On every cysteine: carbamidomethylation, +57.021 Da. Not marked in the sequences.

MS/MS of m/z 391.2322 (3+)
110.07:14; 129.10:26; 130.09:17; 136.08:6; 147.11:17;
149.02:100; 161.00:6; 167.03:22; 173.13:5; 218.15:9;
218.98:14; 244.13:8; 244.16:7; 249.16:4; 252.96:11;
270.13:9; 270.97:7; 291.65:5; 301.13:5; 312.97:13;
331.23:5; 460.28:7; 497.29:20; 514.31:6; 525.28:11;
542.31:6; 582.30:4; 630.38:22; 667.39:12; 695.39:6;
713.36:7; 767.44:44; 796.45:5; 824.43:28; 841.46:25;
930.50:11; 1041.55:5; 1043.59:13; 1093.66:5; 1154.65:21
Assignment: KLYHGLELAK (prob. 99%)
Mods: none | Monoisotopic mass: 1170.6761 Da | Explained intensity: 50% | Cleavages seen: 8 of 9 | Observed mass: 1170.675 Da | Order not fixed by the main ion series: G5-L6
Peaks accounted for: 110.07: imm. H, 129.10: y1-H2O, 130.09: y1-NH3, 136.08: imm. Y, 147.11: y1, 218.15: y2, 291.65: b5-NH3 2+, 301.13: int. YH, 331.23: y3, 460.28: y4, 514.31: a4, 525.28: b4-NH3, 542.31: b4, 582.30: b5-NH3, 630.38: y6, 695.39: b6-NH3, 767.44: y7, 824.43: b7-NH3, 841.46: b7, 930.50: y8, 1043.59: y9

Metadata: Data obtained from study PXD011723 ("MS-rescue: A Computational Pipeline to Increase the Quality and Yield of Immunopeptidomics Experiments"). Derived from Homo sapiens. These are peptides measured without any protease digest. Analysis was carried out on Orbitrap Fusion Lumos.